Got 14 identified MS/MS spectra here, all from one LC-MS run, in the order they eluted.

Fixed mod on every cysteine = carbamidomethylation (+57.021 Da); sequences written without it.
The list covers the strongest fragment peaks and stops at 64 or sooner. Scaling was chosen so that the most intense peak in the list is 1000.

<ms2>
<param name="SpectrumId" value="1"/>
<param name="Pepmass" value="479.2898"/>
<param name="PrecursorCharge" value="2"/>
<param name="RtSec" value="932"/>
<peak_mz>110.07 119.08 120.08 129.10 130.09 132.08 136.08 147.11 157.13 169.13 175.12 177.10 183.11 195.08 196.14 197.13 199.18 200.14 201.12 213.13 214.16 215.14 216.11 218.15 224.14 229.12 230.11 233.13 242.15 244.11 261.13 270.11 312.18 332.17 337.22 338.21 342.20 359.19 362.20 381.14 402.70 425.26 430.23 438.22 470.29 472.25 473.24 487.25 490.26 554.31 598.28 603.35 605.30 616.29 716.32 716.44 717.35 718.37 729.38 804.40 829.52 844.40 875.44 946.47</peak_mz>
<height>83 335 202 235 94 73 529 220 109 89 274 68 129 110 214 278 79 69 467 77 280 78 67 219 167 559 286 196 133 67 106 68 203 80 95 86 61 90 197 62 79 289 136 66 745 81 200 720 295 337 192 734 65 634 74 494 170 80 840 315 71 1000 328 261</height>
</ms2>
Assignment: QLILQNTK 99%
Chemical formula: C42H76N12O13
Precursor mass error: -0.5 ppm
Matched intensity: 24%
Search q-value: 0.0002
What each peak is: [(470.29, "precursor-18^2+"), (603.35, "y5"), (490.26, "y4"), (214.16, "a2"), (129.10, "y1-18"), (147.11, "y1"), (473.24, "y4-17"), (362.20, "y3"), (224.14, "b2-18"), (242.15, "b2"), (337.22, "b3-18"), (130.09, "y1-17"), (338.21, "b3-17"), (472.25, "y4-18"), (829.52, "y7")]
Another precursor seems to contribute: TQM(ox)LAASYELHR (3+), giving y1 175.12, b2 230.11, y2 312.18, y3 425.26, y4 554.31, y6 804.40, y7 875.44, y8 946.47

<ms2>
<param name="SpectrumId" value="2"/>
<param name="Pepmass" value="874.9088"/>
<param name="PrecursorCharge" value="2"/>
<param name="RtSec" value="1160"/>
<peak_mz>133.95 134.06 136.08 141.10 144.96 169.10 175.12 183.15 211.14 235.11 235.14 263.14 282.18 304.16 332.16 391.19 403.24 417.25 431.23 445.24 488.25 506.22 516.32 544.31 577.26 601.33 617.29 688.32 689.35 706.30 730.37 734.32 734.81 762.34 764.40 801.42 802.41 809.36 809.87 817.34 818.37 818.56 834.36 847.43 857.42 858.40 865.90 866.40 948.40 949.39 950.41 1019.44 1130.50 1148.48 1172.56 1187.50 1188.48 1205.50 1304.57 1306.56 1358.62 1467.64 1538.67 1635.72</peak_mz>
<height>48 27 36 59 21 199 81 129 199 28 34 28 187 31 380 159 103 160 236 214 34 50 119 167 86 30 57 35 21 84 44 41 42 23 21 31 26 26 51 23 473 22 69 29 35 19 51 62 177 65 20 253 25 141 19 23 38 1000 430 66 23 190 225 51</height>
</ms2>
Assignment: IPAYVGEANQEADSER 99%
Chemical formula: C73H113N21O29
Precursor mass error: +1.0 ppm
Matched intensity: 91%
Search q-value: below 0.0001
What each peak is: [(1205.50, "y11"), (818.37, "y15^2+"), (1304.57, "y12"), (332.16, "int. PAY"), (1019.44, "y9"), (431.23, "int. PAYV"), (1538.67, "y14"), (445.24, "b4"), (169.10, "int. PA"), (211.14, "b2"), (1467.64, "y13"), (282.18, "b3"), (948.40, "y8"), (544.31, "b5"), (417.25, "a4"), (391.19, "y3"), (1148.48, "y10"), (183.15, "a2"), (516.32, "a5"), (577.26, "y5"), (706.30, "y6"), (175.12, "y1"), (834.36, "y7"), (866.40, "precursor-17^2+"), (141.10, "int. PA-28"), (617.29, "int. PAYVGE"), (1635.72, "y15"), (865.90, "precursor-18^2+"), (809.87, "y15-18^2+ M+1"), (506.22, "y4"), (730.37, "b7"), (734.81, "y13^2+ M+1"), (734.32, "y13^2+"), (1188.48, "y11-17"), (136.08, "Imm-Y"), (488.25, "int. PAYVG"), (235.14, "int. YV-28"), (801.42, "b8"), (304.16, "y2"), (601.33, "b6"), (235.11, "int. AY"), (263.14, "int. YV"), (809.36, "y15-18^2+"), (1358.62, "b13"), (1187.50, "y11-18"), (817.34, "y7-17"), (1172.56, "b11")]

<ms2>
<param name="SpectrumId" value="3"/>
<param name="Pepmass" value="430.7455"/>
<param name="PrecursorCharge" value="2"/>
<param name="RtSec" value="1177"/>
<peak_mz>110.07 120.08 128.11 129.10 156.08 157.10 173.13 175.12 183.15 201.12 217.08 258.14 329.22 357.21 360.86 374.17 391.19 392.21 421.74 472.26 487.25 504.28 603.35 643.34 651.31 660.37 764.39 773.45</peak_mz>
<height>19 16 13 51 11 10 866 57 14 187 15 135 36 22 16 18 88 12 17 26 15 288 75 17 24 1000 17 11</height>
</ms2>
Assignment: SLGVLSER 99%
Chemical formula: C36H65N11O13
Precursor mass error: +0.1 ppm
Matched intensity: 95%
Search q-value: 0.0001
What each peak is: [(660.37, "y6"), (173.13, "a2"), (504.28, "y4"), (201.12, "b2"), (258.14, "b3"), (391.19, "y3"), (603.35, "y5"), (175.12, "y1"), (129.10, "int. GV-28"), (329.22, "a4"), (357.21, "b4"), (374.17, "y3-17"), (643.34, "y6-17"), (421.74, "precursor-18^2+"), (217.08, "int. SE"), (487.25, "y4-17"), (773.45, "y7"), (157.10, "int. GV")]

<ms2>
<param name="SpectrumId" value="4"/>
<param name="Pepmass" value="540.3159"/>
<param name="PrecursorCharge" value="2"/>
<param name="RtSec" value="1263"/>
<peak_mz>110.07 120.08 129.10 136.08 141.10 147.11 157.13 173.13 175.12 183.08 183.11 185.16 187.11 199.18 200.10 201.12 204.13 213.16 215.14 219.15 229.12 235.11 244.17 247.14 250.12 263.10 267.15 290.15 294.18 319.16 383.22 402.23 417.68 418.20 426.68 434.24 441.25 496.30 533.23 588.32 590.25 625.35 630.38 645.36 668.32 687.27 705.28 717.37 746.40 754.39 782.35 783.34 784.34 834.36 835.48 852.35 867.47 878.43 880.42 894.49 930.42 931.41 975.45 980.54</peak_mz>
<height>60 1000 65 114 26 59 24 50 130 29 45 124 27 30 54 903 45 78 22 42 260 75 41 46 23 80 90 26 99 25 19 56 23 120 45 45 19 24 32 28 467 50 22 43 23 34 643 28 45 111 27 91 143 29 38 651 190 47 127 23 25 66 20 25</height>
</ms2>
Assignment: VIIEELHAR 90%
Chemical formula: C48H82N14O14
Precursor mass error: +3.5 ppm
Matched intensity: 12%
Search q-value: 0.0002
What each peak is: [(867.47, "y7"), (175.12, "y1"), (185.16, "a2"), (754.39, "y6"), (213.16, "b2"), (110.07, "Imm-H"), (625.35, "y5"), (434.24, "y7^2+"), (496.30, "y4"), (383.22, "y3")]
Another precursor seems to contribute: DLFDGDQDR (2+), giving b2 229.12, y2 290.15, y3 418.20, y4 533.23, y5 590.25, y6 705.28, y7 852.35

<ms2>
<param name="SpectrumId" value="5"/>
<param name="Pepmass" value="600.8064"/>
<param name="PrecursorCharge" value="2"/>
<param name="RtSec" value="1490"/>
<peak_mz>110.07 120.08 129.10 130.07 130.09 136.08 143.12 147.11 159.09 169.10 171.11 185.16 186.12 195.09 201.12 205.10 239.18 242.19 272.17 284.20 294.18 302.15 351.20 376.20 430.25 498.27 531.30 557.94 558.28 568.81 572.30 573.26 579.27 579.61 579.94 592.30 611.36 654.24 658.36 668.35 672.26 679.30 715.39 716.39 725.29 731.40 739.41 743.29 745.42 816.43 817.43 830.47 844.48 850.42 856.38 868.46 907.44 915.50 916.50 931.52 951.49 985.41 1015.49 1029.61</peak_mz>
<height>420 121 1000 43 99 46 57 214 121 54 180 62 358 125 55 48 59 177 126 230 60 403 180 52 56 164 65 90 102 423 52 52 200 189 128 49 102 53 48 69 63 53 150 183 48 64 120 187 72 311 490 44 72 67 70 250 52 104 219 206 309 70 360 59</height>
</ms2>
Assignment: GKM(ox)EQLFGFK 99%
Chemical formula: C55H85N13O15S
Precursor mass error: -2.2 ppm
Matched intensity: 41%
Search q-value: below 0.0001
What each peak is: [(129.10, "y1-18"), (568.81, "precursor-64^2+"), (1015.49, "y8"), (186.12, "b2"), (951.49, "y8-64"), (868.46, "y7"), (147.11, "y1"), (351.20, "y3"), (498.27, "y4"), (120.08, "Imm-F"), (739.41, "y6"), (611.36, "y5"), (130.09, "y1-17"), (850.42, "b7"), (294.18, "y2"), (169.10, "b2-17"), (572.30, "y9^2+"), (907.44, "b8"), (592.30, "precursor-17^2+")]
Another precursor seems to contribute: VALVTGGAQGIGR (2+), giving b2 171.11, b3 284.20, y7 658.36, y9 816.43, y10 915.50

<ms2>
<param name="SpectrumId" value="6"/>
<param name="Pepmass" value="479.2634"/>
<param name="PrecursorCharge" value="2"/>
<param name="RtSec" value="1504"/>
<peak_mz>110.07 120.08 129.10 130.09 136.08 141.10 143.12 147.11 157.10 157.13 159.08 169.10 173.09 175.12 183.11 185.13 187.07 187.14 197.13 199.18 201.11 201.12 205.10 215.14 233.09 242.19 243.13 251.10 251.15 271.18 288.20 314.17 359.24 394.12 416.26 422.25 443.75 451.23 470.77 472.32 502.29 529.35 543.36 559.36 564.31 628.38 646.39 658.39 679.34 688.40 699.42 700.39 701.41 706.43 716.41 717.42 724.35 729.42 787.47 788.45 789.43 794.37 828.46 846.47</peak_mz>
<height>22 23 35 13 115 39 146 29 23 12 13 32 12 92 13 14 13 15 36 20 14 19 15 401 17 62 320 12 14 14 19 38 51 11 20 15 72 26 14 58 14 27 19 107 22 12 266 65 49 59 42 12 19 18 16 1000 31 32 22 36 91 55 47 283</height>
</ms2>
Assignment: APMEILQR 90%
Chemical formula: C41H72N12O12S
Precursor mass error: +0.9 ppm
Matched intensity: 10%
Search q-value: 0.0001
What each peak is: [(175.12, "y1"), (789.43, "y6"), (443.75, "y7^2+"), (658.39, "y5"), (141.10, "a2"), (169.10, "b2"), (529.35, "y4"), (416.26, "y3")]
Another precursor seems to contribute: YDDIFER (2+), giving b3 394.12, y3 451.23, y4 564.31, y5 679.34, y6 794.37

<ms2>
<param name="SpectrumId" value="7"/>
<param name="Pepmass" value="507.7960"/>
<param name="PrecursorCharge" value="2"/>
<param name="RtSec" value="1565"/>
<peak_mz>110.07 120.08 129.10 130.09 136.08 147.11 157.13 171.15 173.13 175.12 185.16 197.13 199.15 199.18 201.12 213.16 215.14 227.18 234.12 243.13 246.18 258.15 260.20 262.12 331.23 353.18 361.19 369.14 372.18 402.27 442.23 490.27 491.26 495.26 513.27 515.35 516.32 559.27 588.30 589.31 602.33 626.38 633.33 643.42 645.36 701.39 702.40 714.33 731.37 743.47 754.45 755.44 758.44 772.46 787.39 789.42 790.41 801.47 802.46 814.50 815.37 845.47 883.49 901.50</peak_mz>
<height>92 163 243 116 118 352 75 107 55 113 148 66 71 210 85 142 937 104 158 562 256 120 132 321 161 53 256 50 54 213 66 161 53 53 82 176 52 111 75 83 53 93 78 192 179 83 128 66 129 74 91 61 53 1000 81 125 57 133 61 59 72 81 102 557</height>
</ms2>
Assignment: LEEQLAALK 99%
Chemical formula: C45H79N11O15
Precursor mass error: +1.7 ppm
Matched intensity: 51%
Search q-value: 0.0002
What each peak is: [(772.46, "y7"), (215.14, "a2"), (243.13, "b2"), (901.50, "y8"), (147.11, "y1"), (129.10, "y1-18"), (402.27, "y4"), (643.42, "y6"), (515.35, "y5"), (331.23, "y3"), (260.20, "y2"), (130.09, "y1-17"), (883.49, "y8-18"), (626.38, "y6-17"), (754.45, "y7-18"), (442.23, "int. EQLA"), (755.44, "y7-17"), (372.18, "b3")]

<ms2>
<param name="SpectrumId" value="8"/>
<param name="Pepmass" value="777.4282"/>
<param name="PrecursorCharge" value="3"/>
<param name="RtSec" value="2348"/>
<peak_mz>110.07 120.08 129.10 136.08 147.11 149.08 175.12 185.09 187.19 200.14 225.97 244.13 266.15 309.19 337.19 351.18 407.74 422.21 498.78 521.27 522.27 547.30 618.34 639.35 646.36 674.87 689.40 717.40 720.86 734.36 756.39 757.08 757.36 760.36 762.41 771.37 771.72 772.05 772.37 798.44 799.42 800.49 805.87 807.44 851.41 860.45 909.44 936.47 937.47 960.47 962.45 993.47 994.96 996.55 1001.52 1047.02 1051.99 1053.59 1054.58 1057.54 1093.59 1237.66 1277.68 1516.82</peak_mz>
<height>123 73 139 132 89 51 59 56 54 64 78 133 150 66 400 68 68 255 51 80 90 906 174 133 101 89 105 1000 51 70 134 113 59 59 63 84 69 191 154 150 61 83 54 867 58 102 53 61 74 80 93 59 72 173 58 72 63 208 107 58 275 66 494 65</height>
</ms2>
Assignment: HAAAAPVVPPAAPSPPTPATSGPLR 90%
Chemical formula: C105H168N30O30
Precursor mass error: +3.6 ppm
Matched intensity: 63%
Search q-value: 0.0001
What each peak is: [(717.40, "b8"), (547.30, "y11^2+"), (807.44, "y17^2+"), (1277.68, "y13"), (337.19, "int. PPAA"), (1093.59, "y11"), (422.21, "b5"), (1053.59, "b12"), (618.34, "b7"), (996.55, "y10"), (266.15, "int. PPA"), (798.44, "y8"), (639.35, "y13^2+"), (110.07, "Imm-H"), (674.87, "y14^2+"), (521.27, "int. PPAAPS"), (351.18, "b4"), (407.74, "b9^2+"), (1237.66, "b14"), (1516.82, "y16"), (175.12, "y1"), (185.09, "int. PS"), (498.78, "y10^2+")]

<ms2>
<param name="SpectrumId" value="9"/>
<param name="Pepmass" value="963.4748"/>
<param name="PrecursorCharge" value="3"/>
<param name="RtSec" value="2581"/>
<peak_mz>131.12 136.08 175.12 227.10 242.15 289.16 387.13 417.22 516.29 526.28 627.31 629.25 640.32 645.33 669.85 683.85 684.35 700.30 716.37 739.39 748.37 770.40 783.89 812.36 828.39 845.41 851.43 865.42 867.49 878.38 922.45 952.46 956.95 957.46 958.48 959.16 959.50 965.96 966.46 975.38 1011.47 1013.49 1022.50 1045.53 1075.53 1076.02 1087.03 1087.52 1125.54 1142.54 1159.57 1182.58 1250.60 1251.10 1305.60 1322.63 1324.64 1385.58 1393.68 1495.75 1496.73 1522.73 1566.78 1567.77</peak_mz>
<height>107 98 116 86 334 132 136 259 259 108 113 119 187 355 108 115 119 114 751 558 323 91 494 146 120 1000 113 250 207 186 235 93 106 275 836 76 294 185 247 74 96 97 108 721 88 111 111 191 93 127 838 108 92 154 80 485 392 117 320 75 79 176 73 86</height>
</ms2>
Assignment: IQFHNVKPECLEAYNSLEAEVQNR 99%
Chemical formula: C125H194N36O41S
Precursor mass error: +3.6 ppm
Matched intensity: 81%
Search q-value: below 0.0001
What each peak is: [(845.41, "y7"), (1159.57, "y10"), (958.48, "y8"), (716.37, "y6"), (1045.53, "y9"), (739.39, "b6"), (783.89, "b13^2+"), (1322.63, "y11"), (645.33, "y5"), (242.15, "b2"), (748.37, "b12^2+"), (1393.68, "y12"), (957.46, "precursor-18^3+"), (417.22, "y3"), (516.29, "y4"), (865.42, "b14^2+"), (966.46, "b16^2+ M+1"), (922.45, "b15^2+"), (867.49, "b7"), (640.32, "b5"), (965.96, "b16^2+"), (1522.73, "y13"), (1251.10, "y21^2+ M+1"), (387.13, "int. PEC"), (289.16, "y2"), (1142.54, "y10-17"), (828.39, "y7-17"), (684.35, "b11^2+ M+1"), (175.12, "y1"), (683.85, "b11^2+"), (700.30, "int. PECLEA"), (627.31, "b10^2+"), (1087.03, "b18^2+"), (1022.50, "b17^2+"), (526.28, "b4"), (956.95, "b16-18^2+"), (136.08, "Imm-Y"), (1013.49, "b17-18^2+"), (1011.47, "y17^2+"), (1250.60, "y21^2+"), (227.10, "int. PE"), (1305.60, "y11-17"), (1495.75, "b12"), (1566.78, "b13")]

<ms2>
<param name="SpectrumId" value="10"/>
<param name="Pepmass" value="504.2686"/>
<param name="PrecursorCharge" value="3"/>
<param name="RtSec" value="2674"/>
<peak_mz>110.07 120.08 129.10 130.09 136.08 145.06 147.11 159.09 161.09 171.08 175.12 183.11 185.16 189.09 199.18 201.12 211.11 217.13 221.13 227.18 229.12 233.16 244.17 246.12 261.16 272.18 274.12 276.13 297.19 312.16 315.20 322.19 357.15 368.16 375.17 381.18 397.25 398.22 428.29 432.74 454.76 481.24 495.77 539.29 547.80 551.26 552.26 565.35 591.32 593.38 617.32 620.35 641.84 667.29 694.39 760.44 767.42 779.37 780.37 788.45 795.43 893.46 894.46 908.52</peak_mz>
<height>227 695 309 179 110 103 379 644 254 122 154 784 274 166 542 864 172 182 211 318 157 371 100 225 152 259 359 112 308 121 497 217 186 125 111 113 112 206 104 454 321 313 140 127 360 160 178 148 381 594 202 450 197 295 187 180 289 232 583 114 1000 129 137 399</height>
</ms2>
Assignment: EVTSWITEHLPAK 99%
Chemical formula: C69H107N17O21
Precursor mass error: +0.8 ppm
Matched intensity: 44%
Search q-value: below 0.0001
What each peak is: [(795.43, "y7"), (201.12, "a2"), (159.09, "Imm-W"), (315.20, "y3"), (908.52, "y8"), (591.32, "y10^2+"), (147.11, "y1"), (547.80, "y9^2+"), (454.76, "y8^2+"), (481.24, "int. ITEH"), (129.10, "y1-18"), (297.19, "y3-18"), (110.07, "Imm-H"), (398.22, "y7^2+"), (641.84, "y11^2+"), (694.39, "y6"), (357.15, "int. TSW-18"), (130.09, "y1-17"), (211.11, "b2-18"), (229.12, "b2"), (565.35, "y5"), (539.29, "y9-17^2+"), (368.16, "int. TEH"), (312.16, "b3-18"), (375.17, "int. TSW"), (428.29, "y4")]

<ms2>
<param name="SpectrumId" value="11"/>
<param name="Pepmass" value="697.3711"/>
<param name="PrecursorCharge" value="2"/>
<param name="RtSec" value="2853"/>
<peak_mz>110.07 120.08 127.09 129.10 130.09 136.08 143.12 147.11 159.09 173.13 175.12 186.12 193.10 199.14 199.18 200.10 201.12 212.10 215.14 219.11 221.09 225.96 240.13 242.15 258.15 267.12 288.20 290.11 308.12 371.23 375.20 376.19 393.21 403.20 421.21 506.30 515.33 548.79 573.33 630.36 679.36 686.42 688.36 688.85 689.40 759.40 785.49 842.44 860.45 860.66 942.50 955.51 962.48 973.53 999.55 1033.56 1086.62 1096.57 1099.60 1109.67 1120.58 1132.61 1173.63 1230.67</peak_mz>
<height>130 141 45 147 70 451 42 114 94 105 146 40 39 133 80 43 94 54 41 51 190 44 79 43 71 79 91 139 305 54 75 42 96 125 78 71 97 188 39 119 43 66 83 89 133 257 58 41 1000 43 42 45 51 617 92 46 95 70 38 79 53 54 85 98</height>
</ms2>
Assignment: YGSLLTEDNLIR 99%
Chemical formula: C61H100N16O21
Precursor mass error: +2.0 ppm
Matched intensity: 61%
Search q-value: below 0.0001
What each peak is: [(860.45, "y7"), (973.53, "y8"), (136.08, "Imm-Y"), (308.12, "b3"), (759.40, "y6"), (221.09, "b2"), (175.12, "y1"), (290.11, "b3-18"), (403.20, "b4-18"), (630.36, "y5"), (173.13, "int. SL-28"), (1230.67, "y11"), (515.33, "y4"), (1086.62, "y9"), (201.12, "int. SL"), (288.20, "y2"), (688.85, "precursor-17^2+"), (688.36, "precursor-18^2+"), (240.13, "int. GSL-18"), (421.21, "b4"), (258.15, "int. GSL"), (955.51, "y8-18"), (842.44, "y7-18"), (215.14, "int. LT"), (193.10, "a2")]

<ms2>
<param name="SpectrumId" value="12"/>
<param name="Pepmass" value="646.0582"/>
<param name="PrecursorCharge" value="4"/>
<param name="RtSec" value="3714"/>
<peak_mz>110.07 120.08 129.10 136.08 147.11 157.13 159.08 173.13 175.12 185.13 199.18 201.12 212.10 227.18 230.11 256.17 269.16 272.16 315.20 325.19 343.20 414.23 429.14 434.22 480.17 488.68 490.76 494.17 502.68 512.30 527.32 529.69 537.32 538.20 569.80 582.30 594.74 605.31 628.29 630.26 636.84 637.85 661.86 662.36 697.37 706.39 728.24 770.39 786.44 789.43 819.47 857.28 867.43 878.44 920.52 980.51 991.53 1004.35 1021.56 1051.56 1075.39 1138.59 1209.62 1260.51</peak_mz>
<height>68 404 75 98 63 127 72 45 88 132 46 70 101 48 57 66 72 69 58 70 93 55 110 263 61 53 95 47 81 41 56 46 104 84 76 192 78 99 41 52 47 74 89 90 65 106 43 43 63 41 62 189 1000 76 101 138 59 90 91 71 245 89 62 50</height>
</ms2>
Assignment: DSCHNNEFALALASALPEESLHR 99%
Chemical formula: C109H169N33O38S
Precursor mass error: +0.4 ppm
Matched intensity: 70%
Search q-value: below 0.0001
What each peak is: [(867.43, "y7"), (120.08, "Imm-F"), (434.22, "y7^2+"), (1075.39, "b9"), (857.28, "b7"), (980.51, "y8"), (185.13, "int. AL"), (157.13, "int. AL-28"), (429.14, "b7^2+"), (212.10, "int. ASA-18"), (605.31, "y11^2+"), (490.76, "y8^2+"), (343.20, "int. ALAS"), (1004.35, "b8"), (662.36, "y12^2+ M+1"), (1138.59, "y10"), (661.86, "y12^2+"), (175.12, "y1"), (538.20, "b9^2+"), (502.68, "b8^2+"), (594.74, "b10^2+"), (569.80, "y10^2+"), (1051.56, "y9"), (201.12, "int. SL"), (110.07, "Imm-H"), (256.17, "int. ALA"), (697.37, "y13^2+"), (1209.62, "y11"), (230.11, "int. ASA"), (630.26, "b11^2+"), (494.17, "b8-17^2+"), (529.69, "b9-17^2+"), (173.13, "int. SL-28"), (728.24, "b6"), (770.39, "y6"), (512.30, "y4"), (789.43, "y15^2+")]
Another precursor seems to contribute: TGLTTLSM(ox)ILAR (2+), giving b2 159.08, b3 272.16, y7 819.47, y8 920.52, y9 1021.56

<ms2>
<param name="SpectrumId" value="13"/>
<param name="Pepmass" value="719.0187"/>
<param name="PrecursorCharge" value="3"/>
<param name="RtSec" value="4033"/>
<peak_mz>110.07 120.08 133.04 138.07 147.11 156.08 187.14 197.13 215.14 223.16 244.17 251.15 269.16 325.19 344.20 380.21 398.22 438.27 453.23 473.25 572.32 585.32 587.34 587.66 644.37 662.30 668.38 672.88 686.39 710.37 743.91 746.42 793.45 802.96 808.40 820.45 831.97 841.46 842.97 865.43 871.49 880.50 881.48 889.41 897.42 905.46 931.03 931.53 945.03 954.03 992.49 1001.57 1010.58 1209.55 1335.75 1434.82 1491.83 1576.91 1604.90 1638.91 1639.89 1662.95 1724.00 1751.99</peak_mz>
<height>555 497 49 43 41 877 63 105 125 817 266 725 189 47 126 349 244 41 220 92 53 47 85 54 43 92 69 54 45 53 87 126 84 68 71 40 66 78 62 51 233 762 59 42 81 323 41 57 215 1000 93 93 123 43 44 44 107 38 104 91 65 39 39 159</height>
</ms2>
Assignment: LTFPGGLLM(ox)GCSPGFM(ox)NVPK 90%
Chemical formula: C96H151N23O27S3
Precursor mass error: +1.4 ppm
Matched intensity: 22%
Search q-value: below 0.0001
What each peak is: [(120.08, "Imm-F"), (905.46, "y8"), (244.17, "y2"), (453.23, "y8^2+"), (344.20, "b3-18"), (215.14, "b2"), (197.13, "b2-18"), (992.49, "y9"), (662.30, "int. PGFM(ox)NV"), (897.42, "y17^2+"), (808.40, "y7"), (668.38, "b7-18"), (187.14, "a2"), (865.43, "y17-64^2+"), (133.04, "Imm-C(cam)"), (325.19, "int. PGGL"), (686.39, "b7"), (438.27, "int. PGGLL"), (147.11, "y1")]

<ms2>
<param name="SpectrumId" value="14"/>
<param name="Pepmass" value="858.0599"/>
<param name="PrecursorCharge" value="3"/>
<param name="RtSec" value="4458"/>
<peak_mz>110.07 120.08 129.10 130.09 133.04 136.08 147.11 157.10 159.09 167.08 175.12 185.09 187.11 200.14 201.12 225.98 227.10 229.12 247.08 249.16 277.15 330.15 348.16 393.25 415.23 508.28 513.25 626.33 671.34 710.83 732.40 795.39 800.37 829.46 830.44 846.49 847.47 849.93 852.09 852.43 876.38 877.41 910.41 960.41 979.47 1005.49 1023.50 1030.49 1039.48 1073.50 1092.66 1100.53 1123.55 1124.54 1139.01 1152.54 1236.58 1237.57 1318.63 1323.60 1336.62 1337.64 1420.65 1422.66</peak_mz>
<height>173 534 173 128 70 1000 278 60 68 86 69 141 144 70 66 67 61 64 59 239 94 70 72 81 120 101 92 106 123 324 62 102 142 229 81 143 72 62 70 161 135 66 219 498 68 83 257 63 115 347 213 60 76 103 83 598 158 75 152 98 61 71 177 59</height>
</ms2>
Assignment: LYFSHFDLEPSYLCEYDFVK 99%
Chemical formula: C123H166N24O35S
Precursor mass error: -3.5 ppm
Matched intensity: 69%
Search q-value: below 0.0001
What each peak is: [(136.08, "Imm-Y"), (1152.54, "b9"), (120.08, "Imm-F"), (960.41, "y7"), (1073.50, "y8"), (710.83, "y11^2+"), (147.11, "y1"), (1023.50, "b8"), (249.16, "a2"), (910.41, "b7"), (1420.65, "y11"), (129.10, "y1-18"), (110.07, "Imm-H"), (800.37, "y6"), (185.09, "int. PS"), (130.09, "y1-17"), (671.34, "y5"), (1124.54, "a9"), (795.39, "b6"), (508.28, "y4"), (1323.60, "y10"), (277.15, "b2"), (513.25, "int. HFDL"), (167.08, "int. PS-18"), (1005.49, "b8-18"), (393.25, "y3"), (348.16, "int. PSY"), (330.15, "int. PSY-18"), (133.04, "Imm-C(cam)"), (201.12, "int. DL-28"), (229.12, "int. DL"), (227.10, "int. EP"), (1336.62, "b11"), (157.10, "int. PS-28")]

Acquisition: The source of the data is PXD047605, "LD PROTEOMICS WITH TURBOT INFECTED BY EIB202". The sample comes from Scophthalmus maximus. Conditions of this sample: material: liver lipid droplets; time: 48 hours post-injection; treatment: PBS injection (control). Cleaved with trypsin. How were the spectra acquired? On Q Exactive HF, using HCD.